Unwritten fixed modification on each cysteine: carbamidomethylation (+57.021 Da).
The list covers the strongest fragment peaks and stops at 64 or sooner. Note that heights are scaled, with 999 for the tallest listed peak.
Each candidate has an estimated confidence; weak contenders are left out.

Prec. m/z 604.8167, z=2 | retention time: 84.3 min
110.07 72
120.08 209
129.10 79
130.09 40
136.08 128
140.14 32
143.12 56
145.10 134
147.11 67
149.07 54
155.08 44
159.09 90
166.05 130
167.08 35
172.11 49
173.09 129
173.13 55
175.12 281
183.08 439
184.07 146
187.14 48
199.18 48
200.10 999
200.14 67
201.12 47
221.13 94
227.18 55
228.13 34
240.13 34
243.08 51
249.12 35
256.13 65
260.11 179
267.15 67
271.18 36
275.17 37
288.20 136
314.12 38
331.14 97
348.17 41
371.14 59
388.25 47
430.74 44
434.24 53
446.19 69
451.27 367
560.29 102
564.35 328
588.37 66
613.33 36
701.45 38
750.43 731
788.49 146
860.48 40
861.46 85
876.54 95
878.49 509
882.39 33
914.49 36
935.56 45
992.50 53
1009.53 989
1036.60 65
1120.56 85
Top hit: AQMQWIYLR, 99%
Modified residues: none | Chemical formula: C56H85N15O13S | Calculated monoisotopic mass: 1207.6172 Da | Error: +1.4 ppm | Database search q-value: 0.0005 | Organism: Phaffia rhodozyma | Precursor neutral mass: 1207.619 Da | Stretches of unproven order: A1-Q2
Annotated peaks: 175.12 -> y1, 288.20 -> y2, 451.27 -> y3, 564.35 -> y4, 750.43 -> y5, 878.49 -> y6, 1009.53 -> y7, 200.10 -> b2, 331.14 -> b3, 271.18 -> y2-17, 434.24 -> y3-17, 861.46 -> y6-17, 992.50 -> y7-17, 1120.56 -> y8-17, 183.08 -> b2-17, 314.12 -> b3-17, 172.11 -> a2, 260.11 -> internal QM, 446.19 -> internal MQW, 136.08 -> imm Y, 159.09 -> imm W

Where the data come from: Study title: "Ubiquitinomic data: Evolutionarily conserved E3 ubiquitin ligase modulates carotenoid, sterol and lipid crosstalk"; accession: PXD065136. Organism(s): Phaffia rhodozyma. The sample: strain: CBS 6938; material: cells; time: 12 h culture; extract: K-ε-GG ubiquitin remnant peptide enrichment. The proteins were cleaved with trypsin. Instrument: Q Exactive HF-X, HCD.